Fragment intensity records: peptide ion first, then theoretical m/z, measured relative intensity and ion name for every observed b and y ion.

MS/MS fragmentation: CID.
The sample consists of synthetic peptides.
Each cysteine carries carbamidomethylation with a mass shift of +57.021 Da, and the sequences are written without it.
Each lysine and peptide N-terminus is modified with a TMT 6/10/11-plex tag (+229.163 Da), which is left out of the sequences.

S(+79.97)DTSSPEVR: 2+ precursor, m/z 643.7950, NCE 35
(250.645 | 1) <y4++> / (274.187 | 77) <y2> / (294.161 | 1) <y5++> / (337.677 | 2) <y6++> / (388.201 | 4) <y7++> / (397.169 | 18) <b1> / (403.230 | 6) <y3> / (445.714 | 4) <y8++>
(500.283 | 45) <y4> / (512.195 | 72) <b2> / (587.315 | 38) <y5> / (613.243 | 38) <b3> / (674.347 | 20) <y6> / (700.275 | 7) <b4> / (775.394 | 100) <y7> / (787.307 | 8) <b5>
(884.360 | 3) <b6> / (890.421 | 27) <y8> / (1013.403 | 55) <b7> / (1112.471 | 20) <b8>

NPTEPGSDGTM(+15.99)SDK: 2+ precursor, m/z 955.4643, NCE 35
(344.213 | 22) <b1> / (376.276 | 28) <y1> / (542.314 | 11) <b3> / (620.290 | 11) <y10++> / (671.356 | 100) <b4> / (783.861 | 6) <y13++> / (883.439 | 56) <y6> / (1027.489 | 72) <b8>
(1239.572 | 72) <y10> / (1534.653 | 22) <b13> / (1566.715 | 17) <y13>

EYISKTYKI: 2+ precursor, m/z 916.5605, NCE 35
(359.213 | 11) <b1> / (489.360 | 10) <y2> / (522.276 | 19) <b2> / (540.329 | 1) <b5++> / (555.868 | 3) <y5++> / (590.853 | 3) <b6++> / (599.384 | 7) <y6++> / (635.360 | 14) <b3>
(652.423 | 11) <y3> / (655.926 | 6) <y7++> / (672.384 | 5) <b7++> / (722.392 | 6) <b4> / (737.458 | 28) <y8++> / (753.471 | 17) <y4> / (851.013 | 100) <b8++> / (1079.650 | 11) <b5>
(1110.729 | 10) <y5> / (1180.698 | 7) <b6> / (1197.761 | 30) <y6> / (1310.845 | 10) <y7> / (1343.761 | 8) <b7> / (1473.908 | 10) <y8>

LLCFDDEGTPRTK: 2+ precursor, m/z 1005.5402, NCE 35
(343.254 | 19) <b1> / (376.276 | 18) <y1> / (444.777 | 2) <y6++> / (456.338 | 18) <b2> / (477.323 | 10) <y2> / (509.298 | 12) <y7++> / (566.812 | 7) <y8++> / (616.369 | 14) <b3>
(624.325 | 1) <y9++> / (633.424 | 4) <y3> / (730.477 | 40) <y4> / (763.437 | 7) <b4> / (767.382 | 7) <b11++> / (817.906 | 1) <b12++> / (831.525 | 17) <y5> / (834.417 | 11) <y12++>
(878.464 | 90) <b5> / (888.546 | 42) <y6> / (993.491 | 61) <b6> / (1017.589 | 100) <y7> / (1122.534 | 33) <b7> / (1132.616 | 74) <y8> / (1179.555 | 5) <b8> / (1247.643 | 8) <y9>
(1280.603 | 20) <b9> / (1377.656 | 1) <b10> / (1394.711 | 13) <y10> / (1533.757 | 10) <b11> / (1554.742 | 25) <y11> / (1634.805 | 6) <b12> / (1667.826 | 29) <y12>

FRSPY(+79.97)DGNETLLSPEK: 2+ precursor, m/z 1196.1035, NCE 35
(376.276 | 9) <y1> / (377.239 | 2) <b1> / (505.318 | 3) <y2> / (533.340 | 7) <b2> / (602.371 | 42) <y3> / (620.372 | 7) <b3> / (688.298 | 2) <b9++> / (689.403 | 30) <y4>
(795.364 | 2) <b11++> / (802.487 | 10) <y5> / (837.895 | 1) <y12++> / (915.571 | 7) <y6> / (960.454 | 4) <b5> / (1007.988 | 9) <y15++> / (1008.469 | 9) <b15++> / (1016.619 | 12) <y7>
(1075.481 | 91) <b6> / (1132.503 | 31) <b7> / (1145.661 | 4) <y8> / (1246.546 | 3) <b8> / (1259.704 | 2) <y9> / (1316.726 | 100) <y10> / (1375.588 | 5) <b9> / (1431.753 | 1) <y11>
(1589.720 | 3) <b11> / (1674.782 | 6) <y12> / (1702.804 | 15) <b12> / (1771.835 | 25) <y13> / (1789.836 | 3) <b13> / (1858.867 | 4) <y14>

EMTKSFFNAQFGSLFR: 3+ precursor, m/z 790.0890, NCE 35
(322.187 | 2) <y2> / (359.213 | 19) <b1> / (463.248 | 2) <y8++> / (474.783 | 17) <b4++> / (490.253 | 10) <b2> / (518.299 | 26) <b5++> / (520.270 | 2) <y9++> / (522.303 | 5) <y4>
(579.325 | 26) <y5> / (591.833 | 64) <b6++> / (593.804 | 5) <y10++> / (665.367 | 45) <b7++> / (667.338 | 2) <y11++> / (710.854 | 5) <y12++> / (722.389 | 100) <b8++> / (726.393 | 26) <y6>
(757.908 | 57) <b9++> / (821.937 | 76) <b10++> / (854.452 | 21) <y7> / (889.483 | 12) <y13++> / (895.471 | 26) <b11++> / (923.982 | 24) <b12++> / (925.489 | 40) <y8> / (940.007 | 24) <y14++>
(948.559 | 7) <b4> / (967.498 | 45) <b13++> / (1005.527 | 52) <y15++> / (1024.040 | 12) <b14++> / (1035.591 | 5) <b5> / (1039.532 | 29) <y9> / (1097.574 | 33) <b15++> / (1182.659 | 2) <b6>
(1186.600 | 21) <y10> / (1329.728 | 5) <b7> / (1333.669 | 5) <y11> / (1420.701 | 12) <y12>

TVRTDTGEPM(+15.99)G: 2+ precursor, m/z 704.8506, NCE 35
(320.127 | 27) <y3> / (401.735 | 36) <b5++> / (545.291 | 100) <b8++> / (593.817 | 18) <b9++> / (607.239 | 9) <y6> / (667.335 | 18) <b10++> / (802.462 | 36) <b5> / (1089.574 | 55) <b8>

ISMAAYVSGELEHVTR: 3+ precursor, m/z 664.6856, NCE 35
(256.651 | 1) <y4++> / (276.167 | 8) <y2> / (321.172 | 2) <y5++> / (343.254 | 5) <b1> / (375.235 | 13) <y3> / (377.714 | 2) <y6++> / (430.286 | 3) <b2> / (442.235 | 20) <y7++>
(470.746 | 15) <y8++> / (512.294 | 40) <y4> / (514.262 | 37) <y9++> / (561.327 | 7) <b3> / (563.796 | 30) <y10++> / (632.364 | 65) <b4> / (641.337 | 48) <y5> / (645.328 | 20) <y11++>
(680.846 | 10) <y12++> / (703.401 | 100) <b5> / (716.365 | 2) <y13++> / (754.421 | 34) <y6> / (781.885 | 4) <y14++> / (809.411 | 16) <b13++> / (825.401 | 6) <y15++> / (858.945 | 35) <b14++>
(866.464 | 90) <b6> / (883.463 | 14) <y7> / (909.469 | 12) <b15++> / (940.485 | 48) <y8> / (965.533 | 29) <b7> / (1027.517 | 77) <y9> / (1052.565 | 7) <b8> / (1109.586 | 3) <b9>
(1126.585 | 13) <y10> / (1238.629 | 7) <b10> / (1289.648 | 1) <y11> / (1351.713 | 1) <b11> / (1480.755 | 3) <b12>

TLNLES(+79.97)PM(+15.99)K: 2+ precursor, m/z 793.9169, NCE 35
(331.218 | 5) <b1> / (376.276 | 22) <y1> / (394.185 | 2) <y4++> / (444.302 | 8) <b2> / (515.248 | 2) <y6++> / (523.311 | 4) <y2> / (558.345 | 12) <b3> / (620.364 | 100) <y3>
(628.812 | 2) <y8++> / (671.429 | 16) <b4> / (800.472 | 13) <b5> / (916.405 | 4) <y5> / (967.470 | 3) <b6> / (1029.489 | 3) <y6> / (1143.532 | 3) <y7> / (1211.558 | 5) <b8>
(1256.616 | 2) <y8>

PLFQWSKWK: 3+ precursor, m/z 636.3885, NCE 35
(376.276 | 47) <y1> / (440.307 | 35) <b2> / (460.310 | 18) <y3++> / (503.826 | 41) <y4++> / (562.355 | 53) <y2> / (587.375 | 100) <b3> / (596.866 | 59) <y5++> / (660.895 | 47) <y6++>
(673.405 | 59) <b7++> / (715.434 | 35) <b4> / (734.429 | 100) <y7++> / (766.445 | 41) <b8++> / (790.971 | 35) <y8++> / (901.513 | 12) <b5> / (919.613 | 6) <y3> / (988.545 | 6) <b6>
(1006.645 | 18) <y4> / (1192.724 | 6) <y5>